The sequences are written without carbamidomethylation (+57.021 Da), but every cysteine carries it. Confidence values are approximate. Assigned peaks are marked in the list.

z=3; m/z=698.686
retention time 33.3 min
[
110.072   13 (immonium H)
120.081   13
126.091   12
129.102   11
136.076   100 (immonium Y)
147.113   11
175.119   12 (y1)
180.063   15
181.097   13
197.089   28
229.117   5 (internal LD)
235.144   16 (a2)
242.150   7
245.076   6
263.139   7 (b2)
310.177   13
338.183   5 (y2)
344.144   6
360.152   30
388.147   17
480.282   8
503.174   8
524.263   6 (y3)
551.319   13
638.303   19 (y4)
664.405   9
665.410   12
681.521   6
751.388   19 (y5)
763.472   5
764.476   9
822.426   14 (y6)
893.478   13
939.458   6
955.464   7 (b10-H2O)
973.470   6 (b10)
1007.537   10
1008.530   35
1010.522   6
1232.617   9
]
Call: YVATHTAAGTLDAALNWYR [99%]
Formula: C95H140N26O28; Monoisotopic mass: 2093.0330 Da; Bond coverage: 8 of 18; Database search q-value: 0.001; Protein: Epoxide hydrolase (SCO6277, Q93S12); Observed mass: 2093.036 Da; Stretches of unproven order: Y1-V2, A3-T10, L11-A13

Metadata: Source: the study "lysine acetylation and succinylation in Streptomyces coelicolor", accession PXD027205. The specimen is from Streptomyces coelicolor. Mycelium from TSB with 50 mM glucose was lysed in urea buffer with deacetylase inhibitors, TCA-precipitated and trypsin-digested. Acetyl- or succinyl-lysine peptides were enriched with antibody beads and run by nanoLC-MS/MS, data-dependent top 20, on a Q Exactive Orbitrap. The sample: strain: M145; material: mycelium cells; medium: TSB with 50 mM glucose; time: log phase, 2 days. Digestion enzyme: trypsin. Which instrument and fragmentation? Q Exactive HF-X and HCD.